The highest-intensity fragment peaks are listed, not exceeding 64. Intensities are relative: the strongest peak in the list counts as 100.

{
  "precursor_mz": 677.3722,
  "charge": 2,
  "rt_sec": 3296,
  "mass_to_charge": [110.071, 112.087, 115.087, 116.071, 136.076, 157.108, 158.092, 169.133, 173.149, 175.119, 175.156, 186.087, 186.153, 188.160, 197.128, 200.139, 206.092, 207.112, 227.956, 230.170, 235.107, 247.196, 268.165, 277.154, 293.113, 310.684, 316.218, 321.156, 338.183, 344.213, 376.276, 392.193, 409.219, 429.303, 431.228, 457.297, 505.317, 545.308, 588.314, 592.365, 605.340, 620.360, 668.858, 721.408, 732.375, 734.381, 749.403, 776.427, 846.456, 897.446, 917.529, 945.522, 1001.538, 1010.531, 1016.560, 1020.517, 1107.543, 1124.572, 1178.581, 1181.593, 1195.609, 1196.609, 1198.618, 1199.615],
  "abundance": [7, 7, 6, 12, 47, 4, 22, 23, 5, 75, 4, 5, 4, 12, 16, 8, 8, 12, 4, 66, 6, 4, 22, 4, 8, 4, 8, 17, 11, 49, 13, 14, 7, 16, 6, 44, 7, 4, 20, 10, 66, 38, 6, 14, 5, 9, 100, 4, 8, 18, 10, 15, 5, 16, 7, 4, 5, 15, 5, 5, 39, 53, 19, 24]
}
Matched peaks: [(749.40, "b4"), (175.12, "y1"), (605.34, "y5"), (230.17, "cleaved tag"), (344.21, "b1"), (136.08, "immonium Y"), (457.30, "b2"), (620.36, "b3"), (169.13, "internal PV-CO"), (268.17, "internal PVA"), (158.09, "y1-NH3"), (588.31, "y5-NH3"), (897.45, "y7"), (321.16, "y2-NH3"), (429.30, "a2"), (197.13, "internal PV"), (1010.53, "y8"), (945.52, "b6"), (392.19, "y3-NH3"), (721.41, "a4"), (207.11, "internal AY-CO"), (338.18, "y2"), (917.53, "a6"), (592.37, "a3"), (734.38, "y6"), (316.22, "a1"), (293.11, "internal YE"), (846.46, "b5"), (1016.56, "b7"), (409.22, "y3"), (112.09, "immonium R-NH3"), (235.11, "internal AY"), (431.23, "internal PVAY"), (668.86, "precursor-NH3^2+"), (732.38, "b4-NH3"), (157.11, "y1-H2O"), (277.15, "internal LY")]
Assignment: [+229.1629]-NLYEPVAYR, 99%
Formula: C60[13C]4H97N14[15N]O17 | Theoretical neutral mass: 1352.7291 Da | Intensity explained: 74% | Bonds covered: 8 of 8 | Precursor neutral mass: 1352.730 Da | Stretches of unproven order: none

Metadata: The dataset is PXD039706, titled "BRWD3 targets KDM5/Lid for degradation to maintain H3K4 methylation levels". Taxonomy: Drosophila melanogaster. Cleavage enzyme: trypsin. Acquisition: HCD on Orbitrap Fusion.